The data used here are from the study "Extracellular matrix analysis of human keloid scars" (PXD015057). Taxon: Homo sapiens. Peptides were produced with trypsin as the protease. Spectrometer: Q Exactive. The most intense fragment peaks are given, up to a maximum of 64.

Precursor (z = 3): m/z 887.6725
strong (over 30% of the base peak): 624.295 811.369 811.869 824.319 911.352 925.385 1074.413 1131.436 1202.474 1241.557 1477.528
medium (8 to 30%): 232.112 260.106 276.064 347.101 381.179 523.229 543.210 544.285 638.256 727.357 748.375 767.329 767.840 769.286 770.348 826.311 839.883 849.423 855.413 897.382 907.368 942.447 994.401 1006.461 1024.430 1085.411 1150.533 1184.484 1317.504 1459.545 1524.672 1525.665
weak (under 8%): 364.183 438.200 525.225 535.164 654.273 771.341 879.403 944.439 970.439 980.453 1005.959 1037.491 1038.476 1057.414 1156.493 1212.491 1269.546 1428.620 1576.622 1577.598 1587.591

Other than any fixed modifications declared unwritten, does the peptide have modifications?
Reportable modification: yes; carbamidomethylation on C5, carbamidomethylation on C10, carbamidomethylation on C12 and carbamidomethylation on C21.

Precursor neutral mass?
2659.996 Da = 3 × (m/z − 1.00728).

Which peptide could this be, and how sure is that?
GHGLC(cam)EDGVC(cam)VC(cam)DAGYSGEDC(cam)STR, probability 0.99

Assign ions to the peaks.
911.352 = y8, 1131.436 = y10, 824.319 = y7, 925.385 = b9, 1074.413 = y9, 1202.474 = y11, 1477.528 = y13, 1085.411 = b10, 1317.504 = y12, 1184.484 = b11, 523.229 = y4, 638.256 = y5, 826.311 = b8, 276.064 = internal C(cam)D, 232.112 = internal VC(cam)-CO, 769.286 = b7, 543.210 = b10(2+), 260.106 = internal VC(cam), 1459.545 = b13, 347.101 = internal C(cam)DA, 907.368 = b9-H2O, 897.382 = a9, 535.164 = internal C(cam)VC(cam)D, 1587.591 = b15, 654.273 = b6, 1057.414 = a10, 525.225 = b5, 1156.493 = a11

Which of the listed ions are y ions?
y4, y5, y7, y8, y9, y10, y11, y12 and y13.